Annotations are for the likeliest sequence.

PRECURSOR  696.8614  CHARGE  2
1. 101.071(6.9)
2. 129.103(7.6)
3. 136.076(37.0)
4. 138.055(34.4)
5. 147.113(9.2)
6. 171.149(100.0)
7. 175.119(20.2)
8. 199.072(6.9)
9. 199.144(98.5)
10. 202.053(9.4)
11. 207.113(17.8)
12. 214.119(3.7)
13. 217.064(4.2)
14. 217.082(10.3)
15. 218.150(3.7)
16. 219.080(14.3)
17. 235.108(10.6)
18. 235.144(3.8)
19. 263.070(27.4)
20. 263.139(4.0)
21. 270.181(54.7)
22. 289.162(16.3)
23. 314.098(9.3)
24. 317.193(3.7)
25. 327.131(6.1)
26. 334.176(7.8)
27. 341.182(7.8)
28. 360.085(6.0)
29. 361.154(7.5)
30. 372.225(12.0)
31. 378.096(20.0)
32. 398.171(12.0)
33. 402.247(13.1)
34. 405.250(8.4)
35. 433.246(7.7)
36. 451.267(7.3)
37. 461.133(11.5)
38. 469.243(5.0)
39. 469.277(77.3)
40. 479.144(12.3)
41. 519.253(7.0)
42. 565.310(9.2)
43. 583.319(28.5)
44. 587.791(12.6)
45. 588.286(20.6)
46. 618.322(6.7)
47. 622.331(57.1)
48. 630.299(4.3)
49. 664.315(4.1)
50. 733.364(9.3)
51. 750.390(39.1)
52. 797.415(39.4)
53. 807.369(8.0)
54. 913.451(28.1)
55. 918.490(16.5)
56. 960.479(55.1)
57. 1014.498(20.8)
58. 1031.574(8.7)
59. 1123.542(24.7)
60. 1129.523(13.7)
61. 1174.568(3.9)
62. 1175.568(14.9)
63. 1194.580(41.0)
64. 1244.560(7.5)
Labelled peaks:
101.071 Q immonium
129.103 y1-H2O
136.076 Y immonium
147.113 y1
171.149 a2
199.144 b2
207.113 internal AY-CO
235.108 internal AY
235.144 internal YV-CO
263.139 internal YV
270.181 b3
327.131 internal YY
334.176 internal VAY
372.225 y3
398.171 internal AYY
405.250 a4
433.246 b4
451.267 y4-H2O
469.277 y4
583.319 y5
797.415 y7
960.479 y8
1123.542 y9
1194.580 y10
Peptide call: VVAYYVDNPPQK, 0.99
Modified residues: none | Formula: C65H97N15O19 | Bonds covered: 8 of 11 | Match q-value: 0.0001 | Precursor neutral mass: 1391.708 Da | Stretches of unproven order: V6-D7, P10-Q11

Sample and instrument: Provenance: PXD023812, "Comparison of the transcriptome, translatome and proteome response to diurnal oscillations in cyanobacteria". The sample under study is from Synechocystis sp. PCC 6803 substr. GT-I. Sample conditions: strain: PCC 6803 substrain GT-I; material: cells; medium: BG-11; setting: turbidostat photobioreactor, artificial day-night light regime, 7% CO2. Peptides were generated by digestion with trypsin. Spectra were recorded on Q Exactive HF using HCD fragmentation.